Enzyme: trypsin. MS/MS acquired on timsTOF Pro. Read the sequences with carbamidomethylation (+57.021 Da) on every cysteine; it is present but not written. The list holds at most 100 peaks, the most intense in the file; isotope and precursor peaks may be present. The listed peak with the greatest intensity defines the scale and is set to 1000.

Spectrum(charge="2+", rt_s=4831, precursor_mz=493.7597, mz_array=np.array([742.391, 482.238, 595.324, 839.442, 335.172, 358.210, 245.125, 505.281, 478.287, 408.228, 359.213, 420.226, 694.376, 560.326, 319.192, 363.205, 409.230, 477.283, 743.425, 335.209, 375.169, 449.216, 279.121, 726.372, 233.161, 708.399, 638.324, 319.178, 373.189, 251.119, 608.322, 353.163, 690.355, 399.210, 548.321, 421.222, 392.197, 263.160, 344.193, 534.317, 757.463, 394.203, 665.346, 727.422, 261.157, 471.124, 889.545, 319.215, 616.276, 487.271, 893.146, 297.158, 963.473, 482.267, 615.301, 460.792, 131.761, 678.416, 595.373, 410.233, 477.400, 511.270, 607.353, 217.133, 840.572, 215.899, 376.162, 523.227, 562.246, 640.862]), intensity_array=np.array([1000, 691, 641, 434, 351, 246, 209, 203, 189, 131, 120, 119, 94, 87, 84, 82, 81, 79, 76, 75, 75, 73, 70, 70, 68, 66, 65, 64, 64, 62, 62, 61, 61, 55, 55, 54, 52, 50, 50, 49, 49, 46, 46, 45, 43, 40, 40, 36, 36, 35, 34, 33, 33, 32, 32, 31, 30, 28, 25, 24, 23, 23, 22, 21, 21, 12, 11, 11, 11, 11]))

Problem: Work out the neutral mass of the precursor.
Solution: 985.505 Da. Working: subtract the proton mass 1.00728 from the m/z, then multiply by 2.

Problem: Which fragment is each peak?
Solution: 335.172 [y_3]; 482.238 [y_4]; 595.324 [y_5]; 742.391 [y_6]; 839.442 [y_7]; 420.226 [y_7++]; 245.125 [b_2]; 392.197 [b_3]; 505.281 [b_4]; 487.271 [b_4-H2O]; 217.133 [a_2]; 477.283 [a_4]; 233.161 [internal FL-CO]; 261.157 [internal FL]; 358.210 [internal PFL]; 408.228 [internal FLF]; 449.216 [internal LFMG]; 359.213 [internal PFL M+1]

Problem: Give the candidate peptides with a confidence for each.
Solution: FPFLFMGK
Certainty: 98%
Other possibilities: none

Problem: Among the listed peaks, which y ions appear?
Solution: y3, y4, y5, y6 and y7.

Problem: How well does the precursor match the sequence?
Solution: The error is -4.8 ppm, given a calculated m/z of 493.7620.